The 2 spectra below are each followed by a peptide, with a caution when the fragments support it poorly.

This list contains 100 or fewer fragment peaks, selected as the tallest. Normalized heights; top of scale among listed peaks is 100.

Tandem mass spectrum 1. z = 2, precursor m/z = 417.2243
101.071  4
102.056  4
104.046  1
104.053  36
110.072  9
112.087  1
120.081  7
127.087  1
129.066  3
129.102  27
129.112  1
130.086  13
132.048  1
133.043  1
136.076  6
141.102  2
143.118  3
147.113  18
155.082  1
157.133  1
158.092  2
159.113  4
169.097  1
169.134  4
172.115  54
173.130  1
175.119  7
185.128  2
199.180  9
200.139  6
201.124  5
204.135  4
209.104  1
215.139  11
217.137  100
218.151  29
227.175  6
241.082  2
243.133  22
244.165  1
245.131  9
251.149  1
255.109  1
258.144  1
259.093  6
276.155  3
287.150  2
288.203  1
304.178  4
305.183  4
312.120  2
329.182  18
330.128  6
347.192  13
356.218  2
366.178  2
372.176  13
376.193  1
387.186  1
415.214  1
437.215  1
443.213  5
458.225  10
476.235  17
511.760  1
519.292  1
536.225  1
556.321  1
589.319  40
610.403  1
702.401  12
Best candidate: MLLEEAK, probability 50%; alternatively MIIEEAK, probability 50%
Leucine and isoleucine cannot be told apart here.
Peaks accounted for (best match): y1 at 147.113; y2 at 218.151; y3 at 347.192; y4 at 476.235; y5 at 589.319; y6 at 702.401; b2 at 245.131; y1-H2O at 129.102; y1-NH3 at 130.086; y2-H2O at 200.139; y2-NH3 at 201.124; y3-H2O at 329.182; y4-H2O at 458.225; a2 at 217.137; int. LL-CO at 199.180; int. LE-CO at 215.139; int. LL at 227.175; int. EE-H2O at 241.082; int. LE at 243.133; int. EE at 259.093; int. EEA-H2O at 312.120; int. EEA at 330.128; int. LLE at 356.218; int. LEE at 372.176; int. LEEA at 443.213; imm E at 102.056; imm M at 104.053

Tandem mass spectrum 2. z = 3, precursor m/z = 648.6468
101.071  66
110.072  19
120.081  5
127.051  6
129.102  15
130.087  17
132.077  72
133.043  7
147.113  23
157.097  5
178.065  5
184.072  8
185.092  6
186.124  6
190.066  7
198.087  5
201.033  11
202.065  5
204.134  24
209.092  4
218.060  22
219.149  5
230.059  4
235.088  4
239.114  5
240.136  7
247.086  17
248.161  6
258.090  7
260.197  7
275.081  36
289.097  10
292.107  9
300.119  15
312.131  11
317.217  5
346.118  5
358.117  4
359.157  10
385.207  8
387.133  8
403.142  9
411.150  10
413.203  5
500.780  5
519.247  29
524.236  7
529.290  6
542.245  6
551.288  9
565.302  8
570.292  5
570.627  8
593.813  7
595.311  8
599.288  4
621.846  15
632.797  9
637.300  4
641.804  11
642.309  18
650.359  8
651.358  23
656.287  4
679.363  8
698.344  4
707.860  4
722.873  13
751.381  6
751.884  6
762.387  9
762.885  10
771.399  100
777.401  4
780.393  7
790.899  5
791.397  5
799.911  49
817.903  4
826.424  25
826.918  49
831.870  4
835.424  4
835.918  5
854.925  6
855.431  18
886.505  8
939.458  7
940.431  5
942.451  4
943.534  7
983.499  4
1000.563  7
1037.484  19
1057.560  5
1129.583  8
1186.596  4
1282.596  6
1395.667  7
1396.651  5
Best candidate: (+57.02)-GC(+57.02)QPSDIENPRGSQTIK, probability 45%; alternatively GC(+57.02)QPSD(+57.02)IENPRGSQTIK, probability 20%; alternatively something unlisted, probability 35%
Same sequence; the site is what is uncertain.
Peaks accounted for (best match): y1 at 147.113; y2 at 260.197; y8 at 886.505; y9 at 1000.563; y9^2 at 500.780; y10 at 1129.583; y10^2 at 565.302; y11^2 at 621.846; y12^2 at 679.363; y13^2 at 722.873; y14^2 at 771.399; y15^2 at 835.424; b2 at 275.081; b3 at 403.142; b11^2 at 656.287; y1-H2O at 129.102; y1-NH3 at 130.087; y14-H2O^2 at 762.387; y14-NH3^2 at 762.885; y15-H2O^2 at 826.424; y15-NH3^2 at 826.918; a2 at 247.086; int. PSD at 300.119; int. PSDI at 413.203; int. PSDIE at 542.245; imm Q at 101.071; imm C(cam) at 133.043; y15^2 M+1 at 835.918

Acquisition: Species listed for the study: Homo sapiens and Mus musculus. The study profiles the proteome of exosomes and exomeres from cancer cell lines, tissue explants, plasma and other bodily fluids to find pan-exosome markers and cancer-specific exosomal protein biomarkers. Protease for the digest: trypsin. Fragmented using HCD.